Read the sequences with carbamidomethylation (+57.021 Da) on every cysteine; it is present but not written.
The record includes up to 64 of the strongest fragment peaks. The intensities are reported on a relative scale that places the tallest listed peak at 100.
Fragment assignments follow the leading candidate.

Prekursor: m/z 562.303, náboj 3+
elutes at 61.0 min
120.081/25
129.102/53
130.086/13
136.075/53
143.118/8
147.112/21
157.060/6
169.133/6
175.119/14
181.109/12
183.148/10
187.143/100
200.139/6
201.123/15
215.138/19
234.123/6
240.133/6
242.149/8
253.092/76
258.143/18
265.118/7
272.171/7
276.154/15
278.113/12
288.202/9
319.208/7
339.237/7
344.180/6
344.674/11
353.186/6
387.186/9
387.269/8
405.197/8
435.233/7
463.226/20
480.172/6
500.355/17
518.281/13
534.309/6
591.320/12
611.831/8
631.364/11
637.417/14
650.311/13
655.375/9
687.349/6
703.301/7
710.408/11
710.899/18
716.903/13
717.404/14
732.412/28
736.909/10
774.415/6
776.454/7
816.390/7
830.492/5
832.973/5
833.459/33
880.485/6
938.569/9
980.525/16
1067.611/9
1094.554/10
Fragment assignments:
immonium F 120.081
y1-H2O 129.102
y1-NH3 130.086
y1 147.112
int TL-CO 187.143
int TL 215.138
b2 253.092
y2-H2O 258.143
y2 276.154
int PIK 339.237
b6-H2O²⁺ 344.180
b6-NH3²⁺ 344.674
b6²⁺ 353.186
y3-H2O 387.186
y3 405.197
a4 435.233
b4 463.226
y4 518.281
b5 591.320
y10²⁺ 611.831
y5 631.364
b6-H2O 687.349
y12²⁺ 716.903
y12²⁺ iso1 717.404
y6 732.412
y13²⁺ 774.415
y7 833.459
y8 980.525
Sequences that fit:
1. HDPIKNFTTLLEEK | 99%
Modifications: none | Formula: C76H121N19O24 | Monoisotopic mass: 1683.8832 Da | Backbone bonds with an ion: 12 of 13 | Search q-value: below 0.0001 | Neutral mass: 1683.887 Da | Order taken from the database: P3-I4

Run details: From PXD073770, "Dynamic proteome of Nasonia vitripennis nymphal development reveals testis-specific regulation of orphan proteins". Sample source (organism): Nasonia vitripennis. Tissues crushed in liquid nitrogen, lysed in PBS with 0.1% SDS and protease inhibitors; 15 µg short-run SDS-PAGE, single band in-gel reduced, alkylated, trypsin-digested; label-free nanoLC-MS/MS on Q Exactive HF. Digestion enzyme: trypsin. These spectra were measured on Q Exactive HF.